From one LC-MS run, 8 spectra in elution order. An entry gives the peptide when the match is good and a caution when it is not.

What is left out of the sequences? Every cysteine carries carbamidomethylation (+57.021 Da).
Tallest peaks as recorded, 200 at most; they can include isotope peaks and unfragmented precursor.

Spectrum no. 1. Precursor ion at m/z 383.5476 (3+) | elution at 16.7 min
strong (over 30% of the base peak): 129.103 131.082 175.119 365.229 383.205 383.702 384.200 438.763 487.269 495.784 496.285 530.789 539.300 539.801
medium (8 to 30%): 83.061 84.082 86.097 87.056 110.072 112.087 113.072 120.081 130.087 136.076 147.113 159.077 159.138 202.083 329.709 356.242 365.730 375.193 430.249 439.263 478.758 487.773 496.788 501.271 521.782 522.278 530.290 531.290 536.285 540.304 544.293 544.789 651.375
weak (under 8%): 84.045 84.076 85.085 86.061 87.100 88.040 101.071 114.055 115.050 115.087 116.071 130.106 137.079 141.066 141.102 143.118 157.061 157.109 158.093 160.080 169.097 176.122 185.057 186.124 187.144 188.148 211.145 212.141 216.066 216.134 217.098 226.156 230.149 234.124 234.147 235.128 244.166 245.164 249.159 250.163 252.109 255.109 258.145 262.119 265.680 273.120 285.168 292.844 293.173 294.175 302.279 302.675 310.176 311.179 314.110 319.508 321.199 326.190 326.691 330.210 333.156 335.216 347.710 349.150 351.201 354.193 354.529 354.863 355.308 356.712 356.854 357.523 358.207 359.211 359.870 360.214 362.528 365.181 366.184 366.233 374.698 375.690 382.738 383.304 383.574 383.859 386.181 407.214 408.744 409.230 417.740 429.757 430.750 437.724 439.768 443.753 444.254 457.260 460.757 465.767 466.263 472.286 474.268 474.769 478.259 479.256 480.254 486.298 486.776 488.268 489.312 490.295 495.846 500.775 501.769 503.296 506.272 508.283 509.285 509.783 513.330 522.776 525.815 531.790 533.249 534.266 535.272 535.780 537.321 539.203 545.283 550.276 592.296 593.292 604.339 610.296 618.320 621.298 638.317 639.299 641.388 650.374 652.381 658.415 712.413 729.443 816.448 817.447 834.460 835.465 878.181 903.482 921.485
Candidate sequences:
* ASNFAQGKR(+14.02)R | 55%
* ASNFAQGK(+14.02)RR | 45%
The doubt is over which residue is modified.
Organism: Ectocarpus siliculosus | Measured neutral mass: 1147.621 Da
Peaks accounted for for the leading candidate:
m/z 539.300: y9(2+)
m/z 495.784: y8(2+)
m/z 438.763: y7(2+)
m/z 175.119: y1
m/z 539.801: y9(2+) isotope
m/z 496.285: y8(2+) isotope
m/z 131.082: a2
m/z 530.789: y9-17(2+)
m/z 487.269: y8-17(2+)
m/z 365.229: y6(2+)
m/z 159.077: b2
m/z 84.082: immonium K-17
m/z 439.263: y7(2+) isotope
m/z 487.773: y8-17(2+) isotope
m/z 531.290: y9-17(2+) isotope
m/z 120.081: immonium F
m/z 530.290: y9-18(2+)
m/z 87.056: immonium N
m/z 430.249: y7-17(2+)
m/z 112.087: immonium R-17
m/z 496.788: y8(2+) 2nd isotope
m/z 540.304: y9(2+) 2nd isotope
m/z 329.709: y5(2+)
m/z 478.758: b9-18(2+)
m/z 365.730: y6(2+) isotope
m/z 202.083: internal-SN
m/z 356.242: internal-GKR(+14.02)
m/z 157.109: y1-18
m/z 356.712: y6-17(2+)
m/z 234.124: internal-NF-28
m/z 439.768: y7(2+) 2nd isotope
m/z 531.790: y9-17(2+) 2nd isotope
m/z 158.093: y1-17
m/z 430.750: y7-17(2+) isotope
m/z 141.066: b2-18
m/z 262.119: internal-NF
m/z 479.256: b9-18(2+) isotope
m/z 84.045: immonium Q-17
m/z 321.199: y5-17(2+)
m/z 273.120: b3
m/z 513.330: y4-17
m/z 176.122: y1 isotope
m/z 101.071: immonium Q
m/z 729.443: y6
m/z 265.680: y4(2+)
m/z 359.870: y9(3+)
m/z 641.388: y5-17
m/z 85.085: immonium K-17 isotope
m/z 658.415: y5
m/z 255.109: b3-18
m/z 186.124: internal-GK
m/z 333.156: internal-NFA
m/z 366.233: y6(2+) 2nd isotope
m/z 160.080: b2 isotope
m/z 330.210: y5(2+) isotope
m/z 235.128: internal-NF-28 isotope
m/z 292.844: y7(3+)
m/z 349.150: internal-SNF

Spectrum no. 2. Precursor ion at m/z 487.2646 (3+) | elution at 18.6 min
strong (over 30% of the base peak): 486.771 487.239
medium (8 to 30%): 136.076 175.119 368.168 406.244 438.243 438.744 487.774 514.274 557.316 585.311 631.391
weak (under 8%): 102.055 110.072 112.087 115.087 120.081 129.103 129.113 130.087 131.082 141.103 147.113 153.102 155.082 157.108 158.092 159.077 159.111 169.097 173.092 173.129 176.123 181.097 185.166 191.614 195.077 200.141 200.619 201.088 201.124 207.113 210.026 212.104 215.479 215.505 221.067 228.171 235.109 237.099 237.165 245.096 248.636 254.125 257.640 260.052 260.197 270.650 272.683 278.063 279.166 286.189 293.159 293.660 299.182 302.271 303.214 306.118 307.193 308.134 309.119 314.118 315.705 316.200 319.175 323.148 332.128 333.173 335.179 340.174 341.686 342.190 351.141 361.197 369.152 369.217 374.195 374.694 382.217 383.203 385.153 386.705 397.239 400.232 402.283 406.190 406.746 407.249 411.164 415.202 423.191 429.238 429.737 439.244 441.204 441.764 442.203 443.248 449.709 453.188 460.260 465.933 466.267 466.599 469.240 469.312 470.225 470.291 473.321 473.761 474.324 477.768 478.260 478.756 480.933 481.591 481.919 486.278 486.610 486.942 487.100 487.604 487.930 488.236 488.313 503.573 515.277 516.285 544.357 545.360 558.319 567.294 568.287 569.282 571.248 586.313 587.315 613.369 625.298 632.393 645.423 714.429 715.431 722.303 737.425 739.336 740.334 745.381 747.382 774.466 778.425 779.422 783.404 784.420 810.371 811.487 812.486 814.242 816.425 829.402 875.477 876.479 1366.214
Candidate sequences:
* RAATNAPM(+15.99)SAAVKR | 99%
Mass error: -0.4 ppm | Matched intensity: 42% | Organism: Ectocarpus siliculosus | Measured neutral mass: 1458.772 Da
Peaks accounted for:
m/z 585.311: b6
m/z 438.243: y8(2+)
m/z 514.274: b5
m/z 557.316: a6
m/z 631.391: y6
m/z 175.119: y1
m/z 406.244: y8-64(2+)
m/z 438.744: y8(2+) isotope
m/z 586.313: b6 isotope
m/z 473.321: y4
m/z 714.429: y7-64
m/z 632.393: y6 isotope
m/z 245.096: internal-PM(+15.99)
m/z 875.477: y8
m/z 778.425: y7
m/z 544.357: y5
m/z 515.277: b5 isotope
m/z 131.082: internal-SA-28
m/z 558.319: a6 isotope
m/z 465.933: p-64(3+)
m/z 293.159: b6(2+)
m/z 159.077: internal-SA
m/z 406.746: y8-64(2+) isotope
m/z 466.267: p-64(3+) isotope
m/z 429.238: y8-18(2+)
m/z 400.232: b4
m/z 402.283: y3
m/z 779.422: y7 isotope
m/z 439.244: y8(2+) 2nd isotope
m/z 876.479: y8 isotope
m/z 316.200: y6(2+)
m/z 568.287: b6-17
m/z 248.636: b5-18(2+)
m/z 158.092: y1-17
m/z 341.686: b7(2+)
m/z 481.591: p-17(3+)
m/z 587.315: b6 2nd isotope
m/z 307.193: y6-18(2+)
m/z 474.324: y4 isotope
m/z 473.761: y9(2+)
m/z 715.431: y7-64 isotope
m/z 303.214: y2
m/z 429.737: y8-18(2+) isotope
m/z 112.087: immonium R-17
m/z 415.202: b8(2+)
m/z 545.360: y5 isotope
m/z 299.182: b3
m/z 173.092: internal-AT
m/z 257.640: b5(2+)
m/z 486.278: a5
m/z 129.113: a1
m/z 332.128: internal-PM(+15.99)S
m/z 314.118: internal-PM(+15.99)S-18
m/z 333.173: b7-17(2+)
m/z 293.660: b6(2+) isotope
m/z 466.599: p-64(3+) 2nd isotope
m/z 829.402: b8
m/z 191.614: b4-18(2+)
m/z 382.217: b4-18
m/z 237.165: y4(2+)
m/z 272.683: y5(2+)
m/z 157.108: y1-18
m/z 228.171: internal-VK
m/z 169.097: internal-AP
m/z 516.285: b5 2nd isotope
m/z 383.203: b4-17
m/z 286.189: y2-17
m/z 441.764: y9-64(2+)
m/z 141.103: internal-AP-28
m/z 407.249: y8-64(2+) 2nd isotope
m/z 155.082: internal-AT-18
m/z 176.123: y1 isotope
m/z 342.190: b7(2+) isotope
m/z 200.619: b4(2+)

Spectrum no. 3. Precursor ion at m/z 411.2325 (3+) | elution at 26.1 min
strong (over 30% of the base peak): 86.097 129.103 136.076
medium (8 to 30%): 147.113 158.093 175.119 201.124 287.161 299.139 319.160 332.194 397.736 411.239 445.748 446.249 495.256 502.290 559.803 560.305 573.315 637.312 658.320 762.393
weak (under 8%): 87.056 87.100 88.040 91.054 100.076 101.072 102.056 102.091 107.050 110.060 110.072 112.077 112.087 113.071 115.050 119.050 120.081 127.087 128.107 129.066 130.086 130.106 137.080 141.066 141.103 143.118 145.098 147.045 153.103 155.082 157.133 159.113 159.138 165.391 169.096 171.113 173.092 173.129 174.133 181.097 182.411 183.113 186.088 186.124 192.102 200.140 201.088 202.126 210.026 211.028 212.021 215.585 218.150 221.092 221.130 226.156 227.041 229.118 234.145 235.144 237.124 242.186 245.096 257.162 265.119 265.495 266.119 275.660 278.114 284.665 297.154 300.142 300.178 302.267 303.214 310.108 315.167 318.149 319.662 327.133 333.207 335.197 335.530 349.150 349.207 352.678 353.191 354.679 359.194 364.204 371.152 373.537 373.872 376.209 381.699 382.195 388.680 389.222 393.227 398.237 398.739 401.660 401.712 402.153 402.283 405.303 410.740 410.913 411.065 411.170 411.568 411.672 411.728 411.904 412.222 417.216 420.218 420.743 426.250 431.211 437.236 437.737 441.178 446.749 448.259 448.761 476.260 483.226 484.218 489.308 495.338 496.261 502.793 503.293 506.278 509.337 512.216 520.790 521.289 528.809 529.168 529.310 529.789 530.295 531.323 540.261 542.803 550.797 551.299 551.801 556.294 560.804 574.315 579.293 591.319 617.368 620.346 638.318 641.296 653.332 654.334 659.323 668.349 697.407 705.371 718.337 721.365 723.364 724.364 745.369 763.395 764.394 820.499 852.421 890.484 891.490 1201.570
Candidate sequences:
* IDIKGCEVK(+14.02)R | 70%
* IDIKGCE(+14.02)VKR | 20%
* IDIK(+14.02)GCEVKR | 5%
The doubt is over which residue is modified.
Organism: Ectocarpus siliculosus | Measured neutral mass: 1230.676 Da
Peaks accounted for for the leading candidate:
m/z 86.097: immonium L/I
m/z 445.748: y7(2+)
m/z 762.393: y6
m/z 158.093: y1-17
m/z 559.803: y9(2+)
m/z 201.124: a2
m/z 560.305: y9(2+) isotope
m/z 175.119: y1
m/z 502.290: y8(2+)
m/z 446.249: y7(2+) isotope
m/z 763.395: y6 isotope
m/z 502.793: y8(2+) isotope
m/z 381.699: y6(2+)
m/z 560.804: y9(2+) 2nd isotope
m/z 88.040: immonium D
m/z 229.118: b2
m/z 890.484: y7
m/z 437.236: y7-17(2+)
m/z 335.197: y8(3+)
m/z 446.749: y7(2+) 2nd isotope
m/z 705.371: y5
m/z 373.537: y9(3+)
m/z 87.100: immonium L/I isotope
m/z 891.490: y7 isotope
m/z 437.737: y7-17(2+) isotope
m/z 202.126: a2 isotope
m/z 764.394: y6 2nd isotope
m/z 503.293: y8(2+) 2nd isotope
m/z 373.872: y9(3+) isotope
m/z 200.140: y3-17(2+)
m/z 335.530: y8(3+) isotope
m/z 102.056: immonium E
m/z 112.087: immonium R-17
m/z 745.369: y6-17
m/z 550.797: y9-18(2+)
m/z 353.191: y5(2+)

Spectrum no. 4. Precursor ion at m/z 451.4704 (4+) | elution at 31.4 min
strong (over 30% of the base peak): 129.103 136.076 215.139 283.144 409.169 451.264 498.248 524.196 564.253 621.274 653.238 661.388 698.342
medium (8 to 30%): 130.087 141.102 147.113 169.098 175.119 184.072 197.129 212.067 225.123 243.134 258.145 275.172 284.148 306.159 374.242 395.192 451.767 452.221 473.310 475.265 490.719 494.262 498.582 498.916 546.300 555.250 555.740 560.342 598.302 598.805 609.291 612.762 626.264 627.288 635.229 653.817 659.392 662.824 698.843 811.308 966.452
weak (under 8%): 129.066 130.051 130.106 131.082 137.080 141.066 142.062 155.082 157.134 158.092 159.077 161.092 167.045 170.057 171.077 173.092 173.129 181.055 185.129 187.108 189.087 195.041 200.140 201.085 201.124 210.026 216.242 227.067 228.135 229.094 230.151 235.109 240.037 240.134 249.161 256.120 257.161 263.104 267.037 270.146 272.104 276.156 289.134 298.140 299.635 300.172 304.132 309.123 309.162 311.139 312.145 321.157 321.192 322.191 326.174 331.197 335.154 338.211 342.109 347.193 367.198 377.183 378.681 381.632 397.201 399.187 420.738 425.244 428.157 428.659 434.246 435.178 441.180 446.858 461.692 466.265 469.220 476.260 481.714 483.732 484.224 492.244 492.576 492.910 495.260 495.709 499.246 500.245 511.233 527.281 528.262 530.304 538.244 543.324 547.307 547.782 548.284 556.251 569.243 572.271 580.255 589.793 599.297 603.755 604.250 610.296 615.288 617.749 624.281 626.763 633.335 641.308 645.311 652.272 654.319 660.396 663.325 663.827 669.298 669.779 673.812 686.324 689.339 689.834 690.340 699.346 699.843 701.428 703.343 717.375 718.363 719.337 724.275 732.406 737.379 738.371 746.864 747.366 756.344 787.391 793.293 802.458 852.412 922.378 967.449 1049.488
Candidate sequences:
* FYPAETKNDKDFAEK | 99%
Mass error: +0.1 ppm | Matched intensity: 35% | Organism: Ectocarpus siliculosus | Measured neutral mass: 1801.852 Da
Peaks accounted for:
m/z 136.076: immonium Y
m/z 283.144: a2
m/z 129.103: y1-18
m/z 498.248: y13(3+)
m/z 698.342: y12(2+)
m/z 498.582: y13(3+) isotope
m/z 147.113: y1
m/z 698.843: y12(2+) isotope
m/z 130.087: y1-17
m/z 258.145: y2-18
m/z 494.262: y4
m/z 609.291: y5
m/z 598.302: y10(2+)
m/z 498.916: y13(3+) 2nd isotope
m/z 653.817: y11-18(2+)
m/z 284.148: a2 isotope
m/z 662.824: y11(2+)
m/z 598.805: y10(2+) isotope
m/z 966.452: y8
m/z 699.346: y12(2+) 2nd isotope
m/z 654.319: y11-18(2+) isotope
m/z 137.080: immonium Y isotope
m/z 298.140: internal-PAE
m/z 311.139: b2
m/z 663.325: y11(2+) isotope
m/z 689.834: y12-17(2+)
m/z 276.156: y2
m/z 347.193: y3
m/z 547.782: y9(2+)
m/z 747.366: y13(2+) isotope
m/z 852.412: y7
m/z 967.449: y8 isotope
m/z 746.864: y13(2+)
m/z 689.339: y12-18(2+)
m/z 399.187: internal-PAET
m/z 737.379: y6
m/z 548.284: y9(2+) isotope
m/z 610.296: y5 isotope
m/z 663.827: y11(2+) 2nd isotope
m/z 690.340: y12-17(2+) isotope
m/z 589.793: y10-17(2+)
m/z 130.106: y1-18 isotope
m/z 483.732: y8(2+)
m/z 527.281: internal-PAETK
m/z 499.246: y13(3+) 3rd isotope
m/z 312.145: b2 isotope
m/z 699.843: y12(2+) 3rd isotope

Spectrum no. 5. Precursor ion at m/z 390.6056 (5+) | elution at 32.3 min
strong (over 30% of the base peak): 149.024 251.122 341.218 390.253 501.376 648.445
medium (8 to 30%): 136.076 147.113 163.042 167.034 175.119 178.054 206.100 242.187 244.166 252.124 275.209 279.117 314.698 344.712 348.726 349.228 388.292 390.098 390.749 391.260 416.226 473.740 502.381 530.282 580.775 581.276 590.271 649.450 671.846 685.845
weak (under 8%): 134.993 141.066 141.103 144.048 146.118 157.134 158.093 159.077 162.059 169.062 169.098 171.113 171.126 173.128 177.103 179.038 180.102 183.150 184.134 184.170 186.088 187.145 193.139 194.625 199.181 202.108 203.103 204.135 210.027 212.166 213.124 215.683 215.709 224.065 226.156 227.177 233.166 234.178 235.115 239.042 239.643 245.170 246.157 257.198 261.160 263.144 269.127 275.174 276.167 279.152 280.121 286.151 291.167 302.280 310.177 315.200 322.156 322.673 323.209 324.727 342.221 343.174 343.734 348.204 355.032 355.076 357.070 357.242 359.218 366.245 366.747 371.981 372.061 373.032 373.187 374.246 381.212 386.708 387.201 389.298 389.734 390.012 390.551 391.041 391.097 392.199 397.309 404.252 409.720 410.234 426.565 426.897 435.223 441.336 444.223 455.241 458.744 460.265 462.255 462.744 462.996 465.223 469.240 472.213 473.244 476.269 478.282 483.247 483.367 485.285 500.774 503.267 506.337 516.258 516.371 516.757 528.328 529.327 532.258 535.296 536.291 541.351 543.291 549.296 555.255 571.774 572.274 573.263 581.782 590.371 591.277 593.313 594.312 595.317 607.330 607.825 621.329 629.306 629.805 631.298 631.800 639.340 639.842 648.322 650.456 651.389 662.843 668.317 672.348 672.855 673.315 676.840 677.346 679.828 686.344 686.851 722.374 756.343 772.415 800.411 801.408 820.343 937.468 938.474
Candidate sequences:
* TEREGVGFNRDPIHPPK | 90%
Mass error: +0.1 ppm | Matched intensity: 12% | Organism: Ectocarpus siliculosus | Measured neutral mass: 1947.992 Da
Peaks accounted for:
m/z 341.218: y3
m/z 244.166: y2
m/z 147.113: y1
m/z 344.712: y6(2+)
m/z 342.221: y3 isotope
m/z 573.263: b5
m/z 631.298: b11(2+)
m/z 460.265: y4-18
m/z 171.113: y3(2+)
m/z 478.282: y4
m/z 639.340: y11(2+)
m/z 239.643: y4(2+)
m/z 555.255: b5-18
m/z 226.156: y2-18
m/z 387.201: b3
m/z 203.103: a2
m/z 426.565: y11(3+)
m/z 323.209: y3-18
m/z 631.800: b11(2+) isotope
m/z 639.842: y11(2+) isotope
m/z 426.897: y11(3+) isotope
m/z 245.170: y2 isotope
m/z 679.828: b12(2+)

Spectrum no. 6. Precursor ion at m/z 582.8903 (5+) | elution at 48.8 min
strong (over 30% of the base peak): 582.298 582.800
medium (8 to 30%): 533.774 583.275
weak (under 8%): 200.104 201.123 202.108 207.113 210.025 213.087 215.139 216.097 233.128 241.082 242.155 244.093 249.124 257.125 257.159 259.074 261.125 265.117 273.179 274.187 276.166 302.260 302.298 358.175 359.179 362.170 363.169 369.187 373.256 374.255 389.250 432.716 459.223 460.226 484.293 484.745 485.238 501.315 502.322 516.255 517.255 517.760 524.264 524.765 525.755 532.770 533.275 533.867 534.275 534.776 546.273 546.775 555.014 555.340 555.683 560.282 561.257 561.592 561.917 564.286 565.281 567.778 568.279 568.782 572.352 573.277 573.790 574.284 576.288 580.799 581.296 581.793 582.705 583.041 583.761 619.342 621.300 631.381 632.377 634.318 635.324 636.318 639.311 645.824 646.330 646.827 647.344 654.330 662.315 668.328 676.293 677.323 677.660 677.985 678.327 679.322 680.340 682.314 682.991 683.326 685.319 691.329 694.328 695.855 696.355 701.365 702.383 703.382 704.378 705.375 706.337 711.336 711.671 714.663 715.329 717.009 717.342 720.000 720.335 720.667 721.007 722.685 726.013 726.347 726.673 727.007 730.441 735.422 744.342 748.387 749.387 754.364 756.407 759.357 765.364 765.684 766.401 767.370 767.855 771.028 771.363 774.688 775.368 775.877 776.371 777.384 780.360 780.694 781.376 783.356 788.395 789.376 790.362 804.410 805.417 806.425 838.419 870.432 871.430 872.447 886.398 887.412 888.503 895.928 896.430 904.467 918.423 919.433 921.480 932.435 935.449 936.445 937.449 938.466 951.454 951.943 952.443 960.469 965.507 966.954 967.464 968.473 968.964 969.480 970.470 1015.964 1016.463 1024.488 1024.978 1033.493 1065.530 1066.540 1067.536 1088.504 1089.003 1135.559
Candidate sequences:
* NENEETKR(+14.02)ELEFKEAGQEYAQVVR | 45%
* NENEETK(+14.02)RELEFKEAGQEYAQVVR | 35%
* NENEETKRELEFK(+14.02)EAGQEYAQVVR | 15%
The doubt is over which residue is modified.
Organism: Ectocarpus siliculosus | Measured neutral mass: 2909.415 Da
Peaks accounted for for the leading candidate:
m/z 501.315: y4
m/z 572.352: y5
m/z 373.256: y3
m/z 534.275: y22(5+)
m/z 726.347: b18(3+) isotope
m/z 274.187: y2
m/z 502.322: y4 isotope
m/z 726.013: b18(3+)
m/z 484.293: y4-17
m/z 735.422: y6
m/z 767.370: b12(2+)
m/z 887.412: b14-17(2+)
m/z 951.454: b16-17(2+)
m/z 780.360: b19(3+)
m/z 244.093: b2
m/z 363.169: internal-YAQ
m/z 216.097: a2
m/z 895.928: b14(2+)
m/z 896.430: b14(2+) isotope
m/z 257.159: y2-17
m/z 682.991: b17(3+)
m/z 1089.003: b18(2+) isotope
m/z 685.319: b11-17(2+)
m/z 683.326: b17(3+) isotope
m/z 257.125: internal-AGQ
m/z 780.694: b19(3+) isotope
m/z 1088.504: b18(2+)
m/z 621.300: b15(3+)

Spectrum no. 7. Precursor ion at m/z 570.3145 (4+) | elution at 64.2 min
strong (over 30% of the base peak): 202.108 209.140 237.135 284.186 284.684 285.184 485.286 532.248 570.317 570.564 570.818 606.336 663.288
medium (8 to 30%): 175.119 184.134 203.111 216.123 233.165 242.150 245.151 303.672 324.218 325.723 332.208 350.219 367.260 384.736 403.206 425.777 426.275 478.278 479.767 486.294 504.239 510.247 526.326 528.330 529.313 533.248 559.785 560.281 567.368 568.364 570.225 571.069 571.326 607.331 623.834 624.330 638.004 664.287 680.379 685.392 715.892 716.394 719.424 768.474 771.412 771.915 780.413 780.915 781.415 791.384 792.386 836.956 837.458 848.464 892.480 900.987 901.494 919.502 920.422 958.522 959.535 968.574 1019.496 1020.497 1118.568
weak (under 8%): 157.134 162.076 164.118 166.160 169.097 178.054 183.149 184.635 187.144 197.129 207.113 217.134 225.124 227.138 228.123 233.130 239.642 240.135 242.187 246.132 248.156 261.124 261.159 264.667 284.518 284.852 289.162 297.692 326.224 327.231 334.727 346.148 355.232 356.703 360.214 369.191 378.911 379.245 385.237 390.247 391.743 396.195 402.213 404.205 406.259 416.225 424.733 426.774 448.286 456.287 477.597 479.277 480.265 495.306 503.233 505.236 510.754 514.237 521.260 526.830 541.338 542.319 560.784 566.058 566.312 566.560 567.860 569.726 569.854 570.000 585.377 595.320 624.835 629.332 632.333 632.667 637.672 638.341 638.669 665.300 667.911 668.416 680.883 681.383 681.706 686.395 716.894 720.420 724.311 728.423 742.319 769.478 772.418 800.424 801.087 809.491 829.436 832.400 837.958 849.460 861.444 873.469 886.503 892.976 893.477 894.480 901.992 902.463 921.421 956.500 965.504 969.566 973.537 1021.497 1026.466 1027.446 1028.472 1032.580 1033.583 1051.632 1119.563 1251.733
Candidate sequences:
* HVLQQLEALKVVEKMENGGR | 99%
Mass error: +1.1 ppm | Matched intensity: 50% | Organism: Ectocarpus siliculosus | Measured neutral mass: 2277.229 Da
Peaks accounted for:
m/z 202.108: y4(2+)
m/z 570.317: p(4+)
m/z 570.564: p(4+) isotope
m/z 209.140: a2
m/z 606.336: b5
m/z 570.818: p(4+) 2nd isotope
m/z 663.288: y6
m/z 532.248: y5
m/z 237.135: b2
m/z 780.413: y14(2+)
m/z 403.206: y4
m/z 1019.496: y9
m/z 478.278: b4
m/z 715.892: y13(2+)
m/z 559.785: y10(2+)
m/z 623.834: y11(2+)
m/z 920.422: y8
m/z 791.384: y7
m/z 780.915: y14(2+) isotope
m/z 901.494: b8-18
m/z 836.956: y15(2+)
m/z 919.502: b8
m/z 1118.568: y10
m/z 680.379: y12(2+)
m/z 242.150: internal-LQ
m/z 624.330: y11(2+) isotope
m/z 175.119: y1
m/z 560.281: y10(2+) isotope
m/z 716.394: y13(2+) isotope
m/z 900.987: y16(2+)
m/z 781.415: y14(2+) 2nd isotope
m/z 848.464: b7
m/z 303.672: b5(2+)
m/z 571.069: p(4+) 3rd isotope
m/z 719.424: b6
m/z 892.480: y16-17(2+)
m/z 837.458: y15(2+) isotope
m/z 332.208: b3-18
m/z 350.219: b3
m/z 792.386: y7 isotope
m/z 1020.497: y9 isotope
m/z 664.287: y6 isotope
m/z 510.247: y9(2+)
m/z 771.412: y14-18(2+)
m/z 533.248: y5 isotope
m/z 771.915: y14-18(2+) isotope
m/z 289.162: y3
m/z 681.383: y12(2+) 2nd isotope
m/z 1119.563: y10 isotope
m/z 239.642: b4(2+)
m/z 680.883: y12(2+) isotope
m/z 416.225: y11(3+)
m/z 716.894: y13(2+) 2nd isotope
m/z 566.312: p-17(4+) isotope
m/z 1032.580: b9
m/z 921.421: y8 isotope
m/z 892.976: y16-17(2+) isotope
m/z 479.277: b4 isotope
m/z 837.958: y15(2+) 2nd isotope
m/z 956.500: y17-17(2+)
m/z 477.597: y13(3+)
m/z 242.187: internal-LK
m/z 1033.583: b9 isotope
m/z 360.214: b6(2+)
m/z 566.560: p-17(4+) 2nd isotope
m/z 624.835: y11(2+) 2nd isotope
m/z 772.418: y14-18(2+) 2nd isotope
m/z 424.733: b7(2+)
m/z 566.058: p-17(4+)
m/z 560.784: y10(2+) 2nd isotope
m/z 396.195: y7(2+)
m/z 514.237: y5-18
m/z 1021.497: y9 2nd isotope
m/z 893.477: y16-17(2+) 2nd isotope

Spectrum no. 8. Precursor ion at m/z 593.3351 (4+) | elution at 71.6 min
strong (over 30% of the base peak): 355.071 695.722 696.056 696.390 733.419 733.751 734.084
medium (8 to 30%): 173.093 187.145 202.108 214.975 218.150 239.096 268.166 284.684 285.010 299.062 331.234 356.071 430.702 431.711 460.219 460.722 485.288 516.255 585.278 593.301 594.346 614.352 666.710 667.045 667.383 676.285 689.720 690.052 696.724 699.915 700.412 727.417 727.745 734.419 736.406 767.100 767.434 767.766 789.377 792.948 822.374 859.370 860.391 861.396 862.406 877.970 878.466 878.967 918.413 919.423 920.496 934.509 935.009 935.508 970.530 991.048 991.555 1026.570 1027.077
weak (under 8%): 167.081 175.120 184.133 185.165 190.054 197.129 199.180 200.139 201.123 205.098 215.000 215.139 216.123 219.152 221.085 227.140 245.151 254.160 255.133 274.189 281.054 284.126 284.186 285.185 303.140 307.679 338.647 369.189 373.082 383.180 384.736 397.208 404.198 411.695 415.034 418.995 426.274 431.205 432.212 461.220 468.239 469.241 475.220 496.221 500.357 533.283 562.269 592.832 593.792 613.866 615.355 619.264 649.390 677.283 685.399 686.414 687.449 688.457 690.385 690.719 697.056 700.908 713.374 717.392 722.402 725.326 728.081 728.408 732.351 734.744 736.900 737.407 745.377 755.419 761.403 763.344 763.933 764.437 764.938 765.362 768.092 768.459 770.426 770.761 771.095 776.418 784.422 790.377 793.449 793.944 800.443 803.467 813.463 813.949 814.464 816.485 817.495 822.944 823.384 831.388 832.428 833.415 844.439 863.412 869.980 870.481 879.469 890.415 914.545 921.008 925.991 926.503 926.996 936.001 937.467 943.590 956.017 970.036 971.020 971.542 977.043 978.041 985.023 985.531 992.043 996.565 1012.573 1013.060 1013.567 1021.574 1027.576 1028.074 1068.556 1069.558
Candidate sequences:
* ATLSSREVQTAVRLMLPGELAK | 90%
Mass error: +0.5 ppm | Matched intensity: 38% | Organism: Ectocarpus siliculosus | Measured neutral mass: 2369.311 Da
Peaks accounted for:
m/z 733.751: y20(3+) isotope
m/z 733.419: y20(3+)
m/z 696.056: y19(3+) isotope
m/z 695.722: y19(3+)
m/z 734.084: y20(3+) 2nd isotope
m/z 696.390: y19(3+) 2nd isotope
m/z 734.419: y20(3+) 3rd isotope
m/z 460.219: internal-SSRE
m/z 218.150: y2
m/z 173.093: b2
m/z 696.724: y19(3+) 3rd isotope
m/z 767.434: y21(3+) isotope
m/z 614.352: y6
m/z 667.045: y18(3+) isotope
m/z 991.048: y18-17(2+)
m/z 767.766: y21(3+) 2nd isotope
m/z 767.100: y21(3+)
m/z 700.412: y13(2+) isotope
m/z 699.915: y13(2+)
m/z 667.383: y18(3+) 2nd isotope
m/z 991.555: y18-17(2+) isotope
m/z 268.166: b3-18
m/z 331.234: y3
m/z 666.710: y18(3+)
m/z 284.126: internal-PGE
m/z 461.220: internal-SSRE isotope
m/z 869.980: b16-18(2+)
m/z 870.481: b16-18(2+) isotope
m/z 700.908: y13(2+) 2nd isotope
m/z 615.355: y6 isotope
m/z 307.679: y6(2+)
m/z 200.139: y2-18
m/z 649.390: y12(2+)
m/z 219.152: y2 isotope
m/z 397.208: internal-LPGE
m/z 201.123: y2-17
m/z 613.866: y11(2+)

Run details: This one is from Ectocarpus siliculosus. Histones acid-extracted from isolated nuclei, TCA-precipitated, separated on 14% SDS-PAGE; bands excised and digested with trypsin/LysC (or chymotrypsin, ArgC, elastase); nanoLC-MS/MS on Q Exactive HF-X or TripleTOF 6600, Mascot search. The sample: strain: Ec32; material: histones from isolated nuclei; extract: acid-extracted histones, SDS-PAGE gel band, protease digest. The proteins were cleaved with trypsin. Spectra from Q Exactive HF-X, fragmentation method HCD.